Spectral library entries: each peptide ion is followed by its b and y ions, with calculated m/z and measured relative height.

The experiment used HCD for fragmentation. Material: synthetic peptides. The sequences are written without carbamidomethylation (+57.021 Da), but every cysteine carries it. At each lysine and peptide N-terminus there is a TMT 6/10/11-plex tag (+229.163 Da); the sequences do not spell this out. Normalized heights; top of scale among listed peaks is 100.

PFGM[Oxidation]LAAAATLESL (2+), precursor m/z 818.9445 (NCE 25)
132.102[13] (y1);
219.134[17] (y2);
348.177[17] (y3);
461.261[20] (y4);
791.432[23] (b5);
862.469[27] (b6);
933.507[53] (b7);
1004.544[53] (b8);
1075.581[100] (b9);
1176.628[40] (b10);
1289.713[27] (b11)

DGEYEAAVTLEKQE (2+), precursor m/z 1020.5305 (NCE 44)
276.119[2] (y2);
345.197[70] (b1);
402.219[32] (b2);
531.261[100] (b3);
633.377[15] (y3);
694.325[32] (b4);
762.419[6] (y4);
823.367[67] (b5);
875.504[3] (y5);
894.404[46] (b6);
965.441[33] (b7);
976.551[3] (y6);
1064.510[8] (b8);
1075.620[1] (y7);
1165.557[3] (b9)

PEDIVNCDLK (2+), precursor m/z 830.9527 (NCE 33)
376.276[42] (y1);
456.266[20] (b2);
489.360[89] (y2);
571.292[100] (b3);
604.387[8] (y3);
684.377[31] (b4);
764.417[15] (y4);
783.445[24] (b5);
878.460[24] (y5);
897.488[10] (b6);
977.529[19] (y6);
1057.519[3] (b7);
1090.613[32] (y7);
1172.546[35] (b8);
1205.640[7] (y8);
1285.630[8] (b9);
1334.682[3] (y9)

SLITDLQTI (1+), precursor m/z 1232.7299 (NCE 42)
132.102[1] (y1);
317.202[100] (b1);
430.286[75] (b2);
543.370[26] (b3);
644.418[8] (b4);
759.445[46] (b5);
872.529[3] (b6)

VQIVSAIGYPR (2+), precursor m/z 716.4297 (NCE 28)
175.119[10] (y1);
272.172[20] (y2);
329.239[100] (b1);
435.235[3] (y3);
457.297[38] (b2);
492.257[13] (y4);
570.381[28] (b3);
605.341[8] (y5);
669.450[24] (b4);
676.378[4] (y6);
756.482[9] (b5);
763.410[21] (y7);
827.519[14] (b6);
862.478[24] (y8);
940.603[13] (b7);
975.562[15] (y9);
997.624[17] (b8);
1103.621[47] (y10);
1160.688[19] (b9)

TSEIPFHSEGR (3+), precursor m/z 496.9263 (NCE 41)
175.119[11] (y1);
232.140[20] (y2);
293.141[12] (y5++);
331.218[8] (b1);
361.183[6] (y3);
366.675[2] (y6++);
415.201[2] (y7++);
418.250[20] (b2);
448.215[34] (y4);
547.292[100] (b3);
585.274[29] (y5);
660.377[33] (b4);
732.342[14] (y6);
757.429[3] (b5);
829.395[15] (y7);
904.498[2] (b6)